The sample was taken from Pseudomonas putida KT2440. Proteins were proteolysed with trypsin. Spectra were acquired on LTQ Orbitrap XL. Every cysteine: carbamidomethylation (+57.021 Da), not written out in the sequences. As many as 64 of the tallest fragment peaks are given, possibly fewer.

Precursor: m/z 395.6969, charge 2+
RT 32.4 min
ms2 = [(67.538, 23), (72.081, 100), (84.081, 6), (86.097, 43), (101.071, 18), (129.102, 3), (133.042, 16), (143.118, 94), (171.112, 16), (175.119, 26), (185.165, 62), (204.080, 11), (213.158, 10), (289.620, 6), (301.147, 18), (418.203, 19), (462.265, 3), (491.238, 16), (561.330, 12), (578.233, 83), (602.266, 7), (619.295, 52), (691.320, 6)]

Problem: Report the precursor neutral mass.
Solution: Take the m/z, subtract 1.00728, multiply what remains by 2, and you get 789.379 Da.

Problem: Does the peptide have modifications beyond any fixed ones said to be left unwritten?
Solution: None.

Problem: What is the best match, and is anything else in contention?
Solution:
  VLCGGER, 95%

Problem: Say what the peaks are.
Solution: immonium V (72.081) | y(5)+ (578.233) | a(2)+ (185.165) | immonium L/I (86.097) | y(1)+ (175.119) | y(4)+ (418.203) | immonium C(cam) (133.042) | b(2)+ (213.158) | y(6)+ (691.320) | y(5)++ (289.620)

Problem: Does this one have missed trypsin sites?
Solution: No, none.

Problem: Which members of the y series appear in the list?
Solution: y1, y4, y5 and y6.